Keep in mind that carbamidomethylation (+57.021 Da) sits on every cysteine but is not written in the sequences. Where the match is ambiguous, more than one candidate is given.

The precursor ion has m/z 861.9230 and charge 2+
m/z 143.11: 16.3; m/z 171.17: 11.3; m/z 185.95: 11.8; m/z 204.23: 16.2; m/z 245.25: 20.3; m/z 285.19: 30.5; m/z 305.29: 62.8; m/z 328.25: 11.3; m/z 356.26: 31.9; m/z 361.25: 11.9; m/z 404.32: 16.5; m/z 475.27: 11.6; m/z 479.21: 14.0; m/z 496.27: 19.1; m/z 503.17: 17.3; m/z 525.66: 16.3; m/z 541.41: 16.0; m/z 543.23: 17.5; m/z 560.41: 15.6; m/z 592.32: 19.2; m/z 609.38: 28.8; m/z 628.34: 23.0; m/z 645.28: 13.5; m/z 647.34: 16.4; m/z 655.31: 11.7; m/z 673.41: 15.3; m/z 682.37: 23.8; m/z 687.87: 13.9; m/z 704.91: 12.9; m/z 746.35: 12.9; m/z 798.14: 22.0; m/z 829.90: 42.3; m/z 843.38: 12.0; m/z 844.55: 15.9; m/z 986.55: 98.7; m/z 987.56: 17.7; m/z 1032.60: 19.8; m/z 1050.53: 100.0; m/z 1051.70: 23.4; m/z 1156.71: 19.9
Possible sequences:
  GLNAM[Oxidation]GIPHQM[Oxidation]HVTGK (99%)
Elemental formula: C72H119N23O22S2
Matched intensity: 48%
Bond coverage: 10 of 15
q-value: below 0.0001
Measured neutral mass: 1721.831 Da
Peak annotations: {"a2": 143.11, "b2": 171.17, "y2": 204.23, "b3": 285.19, "y3": 305.29, "a4": 328.25, "b4": 356.26, "y4": 404.32, "a5": 475.27, "b5": 503.17, "y5": 541.41, "b6-NH3": 543.23, "b6": 560.41, "b7-H2O": 655.31, "b7": 673.41, "y9-H2O": 1032.60, "y9": 1050.53, "y9 iso1": 1051.70}

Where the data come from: Sample conditions: organism: Salmonella enterica serovar Typhimurium; material: cells; medium: M9CA medium with glucose. The protein sample was treated with trypsin for digestion. Tandem mass spectra were obtained on Orbitrap Fusion Lumos. MS2 resolution: low (0.5 m/z tolerance).